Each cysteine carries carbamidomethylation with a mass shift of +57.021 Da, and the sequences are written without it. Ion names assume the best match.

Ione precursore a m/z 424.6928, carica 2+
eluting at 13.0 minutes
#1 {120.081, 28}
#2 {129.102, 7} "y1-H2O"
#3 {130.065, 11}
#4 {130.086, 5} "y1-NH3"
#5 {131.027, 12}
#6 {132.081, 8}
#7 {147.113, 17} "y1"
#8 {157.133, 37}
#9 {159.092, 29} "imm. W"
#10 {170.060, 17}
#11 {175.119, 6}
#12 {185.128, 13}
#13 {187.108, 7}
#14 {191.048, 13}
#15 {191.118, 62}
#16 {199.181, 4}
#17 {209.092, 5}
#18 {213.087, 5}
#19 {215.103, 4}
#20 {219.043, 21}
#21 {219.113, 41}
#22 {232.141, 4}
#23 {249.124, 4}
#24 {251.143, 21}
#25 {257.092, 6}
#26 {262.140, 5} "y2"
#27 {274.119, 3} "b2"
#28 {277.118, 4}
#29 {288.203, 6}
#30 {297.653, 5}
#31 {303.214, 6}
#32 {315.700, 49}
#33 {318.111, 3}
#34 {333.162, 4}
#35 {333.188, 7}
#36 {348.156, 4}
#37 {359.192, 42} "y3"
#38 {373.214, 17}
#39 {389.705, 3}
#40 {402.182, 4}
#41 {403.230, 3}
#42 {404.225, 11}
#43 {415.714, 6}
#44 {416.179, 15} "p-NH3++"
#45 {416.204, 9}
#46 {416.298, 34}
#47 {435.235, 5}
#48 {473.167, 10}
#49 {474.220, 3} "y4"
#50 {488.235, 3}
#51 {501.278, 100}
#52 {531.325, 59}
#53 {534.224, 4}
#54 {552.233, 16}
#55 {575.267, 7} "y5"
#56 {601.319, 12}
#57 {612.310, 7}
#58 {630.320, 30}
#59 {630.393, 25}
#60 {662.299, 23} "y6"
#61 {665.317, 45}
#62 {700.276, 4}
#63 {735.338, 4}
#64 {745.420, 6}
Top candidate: WSTDPDK
Assignment confidence: 0.99
Molecular formula: C37H53N9O14
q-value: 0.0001
Protein's organism: Homo sapiens
Observed mass: 847.371 Da

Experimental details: Biological source: Homo sapiens. The sample: material: PBMC-derived macrophages; treatment: IFN-gamma; dose: 10 ng/mL; time: 48 h; medium: RPMI-1640 with 5% human serum and M-CSF. The peptides result from digestion with trypsin. Mass spectrometer: Orbitrap Exploris 480. Fragmentation method: HCD.